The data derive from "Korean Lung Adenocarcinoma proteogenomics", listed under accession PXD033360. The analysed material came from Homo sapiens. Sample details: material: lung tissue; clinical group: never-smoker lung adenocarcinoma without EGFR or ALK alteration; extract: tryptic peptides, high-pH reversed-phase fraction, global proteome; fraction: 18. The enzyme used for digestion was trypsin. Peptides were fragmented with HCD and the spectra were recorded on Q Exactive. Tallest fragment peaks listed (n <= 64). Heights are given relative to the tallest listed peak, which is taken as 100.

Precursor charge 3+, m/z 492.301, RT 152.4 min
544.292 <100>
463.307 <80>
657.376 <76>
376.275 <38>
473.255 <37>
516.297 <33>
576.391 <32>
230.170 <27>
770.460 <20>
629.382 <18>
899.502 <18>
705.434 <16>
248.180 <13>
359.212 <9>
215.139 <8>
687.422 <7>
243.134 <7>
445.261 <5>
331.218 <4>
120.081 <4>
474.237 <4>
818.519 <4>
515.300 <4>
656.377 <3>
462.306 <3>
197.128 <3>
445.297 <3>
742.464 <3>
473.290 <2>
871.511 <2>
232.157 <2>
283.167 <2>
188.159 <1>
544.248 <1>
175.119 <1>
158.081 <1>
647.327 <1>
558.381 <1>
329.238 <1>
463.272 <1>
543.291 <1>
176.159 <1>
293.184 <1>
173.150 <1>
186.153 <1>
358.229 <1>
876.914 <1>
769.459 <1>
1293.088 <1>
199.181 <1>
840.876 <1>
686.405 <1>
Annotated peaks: b(3) 544.292; y(2) 463.307; b(4) 657.376; y(1) 376.275; b(2) 473.255; a(3) 516.297; y(3) 576.391; whole tag 230.170; b(5) 770.460; a(4) 629.382; b(6) 899.502; y(4) 705.434; b(1) 359.212; int. LE-CO 215.139; y(4)-H2O 687.422; int. LE 243.134; a(2) 445.261; a(1) 331.218; y(5) 818.519; y(2)-H2O 445.297; a(5) 742.464; a(6) 871.511; y(2)²⁺ 232.157; y(3)-H2O 558.381
Candidates, best first:
* [TMT6plex]-ENALLELSK[TMT6plex], probability 0.99
Modifications: a TMT 6/10/11-plex tag on the N-terminus and a TMT 6/10/11-plex tag on K9 | Calculated monoisotopic mass: 1473.8808 Da | Intensity explained: 90% | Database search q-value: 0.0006 | From protein: CCR4-NOT transcription complex subunit 9 (CNOT9, Q92600) | Location: 36-44 | Observed mass: 1473.881 Da | Order not shown by the fragments: none